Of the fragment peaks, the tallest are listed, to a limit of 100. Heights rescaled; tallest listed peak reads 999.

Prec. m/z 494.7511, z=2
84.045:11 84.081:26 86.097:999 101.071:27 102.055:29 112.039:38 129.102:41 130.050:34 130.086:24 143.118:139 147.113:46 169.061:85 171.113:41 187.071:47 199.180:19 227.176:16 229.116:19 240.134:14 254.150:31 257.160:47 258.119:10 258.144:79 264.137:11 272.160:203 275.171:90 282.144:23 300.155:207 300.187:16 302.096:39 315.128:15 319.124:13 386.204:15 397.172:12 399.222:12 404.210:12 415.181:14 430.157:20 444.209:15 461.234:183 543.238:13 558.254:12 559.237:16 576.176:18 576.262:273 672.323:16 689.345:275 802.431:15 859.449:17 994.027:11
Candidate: EGLLDP[+15.9949]SNK
Estimated probability: 0.70
Competing matches: anything else - 0.30
Precursor neutral mass: 987.488 Da
Assigned peaks:
mz,ion
147.11,y1 +K
461.23,y4 +P[+15.9949]SN
576.26,y5 +D
689.35,y6 +L
802.43,y7 +L
859.45,y8 +G
187.07,b2 +EG
300.16,b3 +L
129.10,y1-H2O
130.09,y1-NH3
444.21,y4-NH3
558.25,y5-H2O
559.24,y5-NH3
672.32,y6-NH3
169.06,b2-H2O
282.14,b3-H2O
102.06,a1
272.16,a3
143.12,GL-CO internal
171.11,GL internal
199.18,LL-CO internal
227.18,LL internal
229.12,LD internal
315.13,P[+15.9949]SN internal
399.22,GLLD internal
430.16,DP[+15.9949]SN internal
84.05,imm E-H2O
84.08,imm K-NH3
86.10,imm L/I

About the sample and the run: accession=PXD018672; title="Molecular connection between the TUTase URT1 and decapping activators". Origin (species): Arabidopsis thaliana. The proteins underwent trypsin digestion.